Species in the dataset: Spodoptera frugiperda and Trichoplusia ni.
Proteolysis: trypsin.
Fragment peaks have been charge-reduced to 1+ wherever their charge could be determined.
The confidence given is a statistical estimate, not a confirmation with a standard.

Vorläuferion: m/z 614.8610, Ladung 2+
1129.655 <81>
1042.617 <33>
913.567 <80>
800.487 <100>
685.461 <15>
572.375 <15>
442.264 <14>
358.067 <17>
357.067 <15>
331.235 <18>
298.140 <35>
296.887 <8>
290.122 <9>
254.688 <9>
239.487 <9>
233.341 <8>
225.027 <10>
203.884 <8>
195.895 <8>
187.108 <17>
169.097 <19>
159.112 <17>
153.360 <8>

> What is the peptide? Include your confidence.
VSEIDILQALK (99%)

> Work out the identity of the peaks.
mz,ion
800.49,y(7)
1129.66,y(10)
913.57,y(8)
298.14,b(3)-H2O
1042.62,y(9)
169.10,b(2)-H2O
331.24,y(3)
187.11,b(2)
159.11,a(2)
572.38,y(5)
685.46,y(6)
442.26,y(4)-NH3

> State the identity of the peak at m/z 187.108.
m/z 187.108 = b(2); the first 2 residues (VS), charge 1+.

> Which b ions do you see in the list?
b2.